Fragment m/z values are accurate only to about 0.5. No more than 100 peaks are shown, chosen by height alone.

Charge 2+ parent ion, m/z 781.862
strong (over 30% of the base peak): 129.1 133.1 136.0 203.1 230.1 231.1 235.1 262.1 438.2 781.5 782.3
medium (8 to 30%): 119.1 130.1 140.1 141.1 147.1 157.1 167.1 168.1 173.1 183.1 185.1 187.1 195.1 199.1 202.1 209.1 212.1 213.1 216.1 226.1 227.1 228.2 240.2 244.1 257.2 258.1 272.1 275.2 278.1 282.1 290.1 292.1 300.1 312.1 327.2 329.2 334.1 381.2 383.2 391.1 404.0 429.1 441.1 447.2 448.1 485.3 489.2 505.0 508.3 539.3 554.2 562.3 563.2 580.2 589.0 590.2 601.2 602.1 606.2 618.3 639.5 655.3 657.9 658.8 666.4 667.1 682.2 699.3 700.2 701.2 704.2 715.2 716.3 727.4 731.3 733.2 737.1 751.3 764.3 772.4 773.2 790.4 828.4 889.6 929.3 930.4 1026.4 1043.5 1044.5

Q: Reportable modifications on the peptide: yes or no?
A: Yes: carbamidomethylation on C3.

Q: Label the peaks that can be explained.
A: 147.1 y1+, 275.2 y2+, 438.2 y3+, 601.2 y4+, 715.2 y5+, 828.4 y6+, 929.3 y7+, 1043.5 y8+, 391.1 b3+, 129.1 y1-H2O+, 203.1 a2+, 606.2 a5+, 136.0 immonium Y, 716.3 y5+ iso1, 930.4 y7+ iso1, 1044.5 y8+ iso1

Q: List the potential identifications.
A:
1) TEC(cam)ENTLNYYKK: 0.99

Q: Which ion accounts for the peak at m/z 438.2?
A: The ion observed at m/z 438.2 is y3+. It represents the last 3 residues (YKK), charge 1+.

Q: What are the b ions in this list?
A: b3.

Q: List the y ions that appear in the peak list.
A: y1, y2, y3, y4, y5, y6, y7 and y8.